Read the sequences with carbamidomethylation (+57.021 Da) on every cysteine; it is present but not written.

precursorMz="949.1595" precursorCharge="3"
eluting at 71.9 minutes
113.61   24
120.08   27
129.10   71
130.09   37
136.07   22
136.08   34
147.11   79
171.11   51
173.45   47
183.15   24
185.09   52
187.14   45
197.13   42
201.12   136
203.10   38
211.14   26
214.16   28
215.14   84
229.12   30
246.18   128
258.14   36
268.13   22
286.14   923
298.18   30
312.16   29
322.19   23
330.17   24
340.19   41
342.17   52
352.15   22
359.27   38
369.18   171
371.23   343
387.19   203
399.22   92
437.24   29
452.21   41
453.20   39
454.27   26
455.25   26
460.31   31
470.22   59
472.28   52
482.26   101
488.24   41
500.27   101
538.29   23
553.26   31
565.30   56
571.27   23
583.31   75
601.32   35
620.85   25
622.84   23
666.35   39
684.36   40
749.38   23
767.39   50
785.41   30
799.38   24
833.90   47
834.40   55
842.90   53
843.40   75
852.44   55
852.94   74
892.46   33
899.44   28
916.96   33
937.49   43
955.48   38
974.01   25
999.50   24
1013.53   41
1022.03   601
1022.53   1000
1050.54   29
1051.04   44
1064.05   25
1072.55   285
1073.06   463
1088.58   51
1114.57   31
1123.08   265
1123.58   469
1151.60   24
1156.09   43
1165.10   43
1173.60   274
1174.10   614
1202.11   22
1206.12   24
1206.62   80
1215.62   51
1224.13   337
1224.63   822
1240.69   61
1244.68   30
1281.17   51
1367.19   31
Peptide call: LGDITTTTPLECWIRPVGCTNTIVK
P(correct): 0.99
Formula: C124H205N33O39S2
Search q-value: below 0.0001
Organism: Sulfurospirillum multivorans
Precursor neutral mass: 2844.457 Da
Order not fixed by the main ion series: L1-G2, P9-L10, C12-I14, P16-V17, G18-N21
Assignments:
y1-H2O 129.10
y1-NH3 130.09
y1 147.11
b2 171.11
y2 246.18
a3 258.14
b3-H2O 268.13
b3 286.14
internal DIT-H2O 312.16
internal DIT 330.17
internal PLE 340.19
y3 359.27
a4 371.23
internal GDIT 387.19
b4 399.22
y4 460.31
a5 472.28
b5-H2O 482.26
b5 500.27
b6-H2O 583.31
b6 601.32
y11++ 622.84
b7-H2O 684.36
b8-H2O 785.41
internal PLECWI 799.38
y14++ 852.44
y14++ 13C 852.94
y8 892.46
y15++ 916.96
y17-NH3++ 1013.53
y17++ 1022.03
y17++ 13C 1022.53
y18-NH3++ 1064.05
y18++ 1072.55
y18++ 13C 1073.06
y10 1088.58
y19-NH3++ 1114.57
y19++ 1123.08
y19++ 13C 1123.58
y20-NH3++ 1165.10
y20++ 1173.60
y20++ 13C 1174.10
y21-NH3++ 1215.62
y21++ 1224.13
y21++ 13C 1224.63
y11 1244.68

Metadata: Species listed for the study: Sulfurospirillum multivorans and Sulfurospirillum cavolei NBRC 109482. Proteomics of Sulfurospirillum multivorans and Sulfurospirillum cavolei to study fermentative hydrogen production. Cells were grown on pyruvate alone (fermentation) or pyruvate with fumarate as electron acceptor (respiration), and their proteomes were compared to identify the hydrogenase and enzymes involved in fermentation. Conditions of this sample: material: cells; extract: crude extract, short SDS gel cleanup. Digestion: trypsin. Recorded with HCD fragmentation (instrument: Orbitrap Fusion).